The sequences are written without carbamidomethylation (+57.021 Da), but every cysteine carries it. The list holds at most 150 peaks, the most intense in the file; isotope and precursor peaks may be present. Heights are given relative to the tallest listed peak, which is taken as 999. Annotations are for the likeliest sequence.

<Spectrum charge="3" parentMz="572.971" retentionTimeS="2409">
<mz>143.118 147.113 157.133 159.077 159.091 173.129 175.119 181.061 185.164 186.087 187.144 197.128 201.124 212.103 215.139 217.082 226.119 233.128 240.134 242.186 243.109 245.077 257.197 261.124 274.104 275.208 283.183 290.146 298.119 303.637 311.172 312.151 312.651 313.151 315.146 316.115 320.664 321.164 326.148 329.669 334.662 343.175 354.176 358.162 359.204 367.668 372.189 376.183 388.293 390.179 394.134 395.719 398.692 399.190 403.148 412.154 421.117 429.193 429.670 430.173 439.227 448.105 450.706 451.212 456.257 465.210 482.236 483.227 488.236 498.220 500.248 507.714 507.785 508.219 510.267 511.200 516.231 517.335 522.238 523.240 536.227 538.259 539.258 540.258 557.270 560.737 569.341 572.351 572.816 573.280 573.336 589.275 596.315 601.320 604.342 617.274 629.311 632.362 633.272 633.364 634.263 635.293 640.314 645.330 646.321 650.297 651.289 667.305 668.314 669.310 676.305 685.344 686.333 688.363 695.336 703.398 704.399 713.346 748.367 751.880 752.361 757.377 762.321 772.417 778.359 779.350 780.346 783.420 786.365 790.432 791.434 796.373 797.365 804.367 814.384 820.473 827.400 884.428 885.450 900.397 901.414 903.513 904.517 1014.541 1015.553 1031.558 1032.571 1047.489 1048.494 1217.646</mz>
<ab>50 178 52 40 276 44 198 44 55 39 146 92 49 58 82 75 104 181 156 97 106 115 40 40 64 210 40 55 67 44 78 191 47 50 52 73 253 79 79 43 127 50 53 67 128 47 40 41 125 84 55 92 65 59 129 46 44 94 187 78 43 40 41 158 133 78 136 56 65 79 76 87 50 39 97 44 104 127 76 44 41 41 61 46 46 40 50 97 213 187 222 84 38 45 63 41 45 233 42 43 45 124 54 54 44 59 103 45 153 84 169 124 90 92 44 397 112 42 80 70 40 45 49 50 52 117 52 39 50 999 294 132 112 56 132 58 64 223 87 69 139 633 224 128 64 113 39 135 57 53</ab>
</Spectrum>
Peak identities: 147.11 is y1, 159.08 is SA internal, 159.09 is immonium W, 173.13 is LS-28 internal, 201.12 is LS internal, 217.08 is DE-28 internal, 240.13 is b2-18, 242.19 is LK internal, 243.11 is NQ internal, 245.08 is DE internal, 257.20 is y2-18, 274.10 is SAD internal, 275.21 is y2, 315.15 is QW internal, 316.12 is ADE internal, 334.66 is b5-18^2, 354.18 is b3-18, 358.16 is DEL internal, 372.19 is b3, 388.29 is y3, 395.72 is y7^2, 398.69 is b6-18^2, 399.19 is b6-18^2 iso1, 403.15 is SADE internal, 482.24 is b4-18, 500.25 is b4, 517.34 is y4, 632.36 is y5, 633.36 is y5 iso1, 668.31 is b5-18, 686.33 is b5, 703.40 is y6, 704.40 is y6 iso1, 772.42 is y7-18, 790.43 is y7, 791.43 is y7 iso1, 796.37 is b6-18, 797.37 is b6-17, 814.38 is b6, 903.51 is y8, 904.52 is y8 iso1, 1014.54 is y9-17, 1015.55 is y9-17 iso1, 1217.65 is y10
Putative peptide: EKNQWQLSADELKK [99%]
Formula: C75H121N21O25
Theoretical neutral mass: 1715.8842 Da
Matched intensity: 44%
Bonds covered: 11 of 13
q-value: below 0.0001
Source protein: 2',3'-cyclic-nucleotide 3'-phosphodiesterase (LOC113939250, A0A6J2FLJ9)
Precursor neutral mass: 1715.891 Da

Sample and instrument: Taxonomy: Zalophus californianus. Sample details: material: cerebrospinal fluid; setting: stranded animals in rehabilitation, collected post-mortem. Proteins were subjected to digestion with trypsin. Measurements were performed with Orbitrap Fusion Lumos as the instrument.